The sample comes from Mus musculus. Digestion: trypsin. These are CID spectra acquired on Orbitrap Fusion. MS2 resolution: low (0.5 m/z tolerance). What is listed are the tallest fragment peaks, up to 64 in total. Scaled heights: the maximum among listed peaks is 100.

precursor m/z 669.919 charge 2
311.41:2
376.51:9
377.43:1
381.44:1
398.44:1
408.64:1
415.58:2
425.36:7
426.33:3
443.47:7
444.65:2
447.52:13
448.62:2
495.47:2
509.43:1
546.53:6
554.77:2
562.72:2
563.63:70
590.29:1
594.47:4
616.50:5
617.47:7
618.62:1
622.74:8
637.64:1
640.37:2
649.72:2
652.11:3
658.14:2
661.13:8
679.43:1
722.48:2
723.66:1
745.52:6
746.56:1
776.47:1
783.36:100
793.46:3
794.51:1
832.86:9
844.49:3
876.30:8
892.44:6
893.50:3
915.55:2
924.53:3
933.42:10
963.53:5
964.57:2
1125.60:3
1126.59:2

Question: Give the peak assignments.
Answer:
- y1 +K[TMT6plex], 376.51
- y2 +A, 447.52
- y3 +V, 546.53
- y4 +A, 617.47
- y5 +Q, 745.52
- y6 +V, 844.49
- y9²⁺ +PIA, 563.63
- b5, 495.47
- b6 +V, 594.47
- b7 +Q, 722.48
- b8 +A, 793.46
- b9 +V, 892.44
- b10 +A, 963.53
- p-H2O²⁺, 661.13
- y1 isotope, 377.43
- y2 isotope, 448.62
- y4 isotope, 618.62
- b7 isotope, 723.66
- y5 isotope, 746.56
- b8 isotope, 794.51
- b9 isotope, 893.50
- b10 isotope, 964.57

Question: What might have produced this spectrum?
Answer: NVPIAVQAVAK[TMT6plex] [very strong]

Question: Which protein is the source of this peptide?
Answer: Prostaglandin G/H synthase 2 (Ptgs2, Q05769), residues 425 to 435.

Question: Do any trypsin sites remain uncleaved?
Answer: The peptide contains none.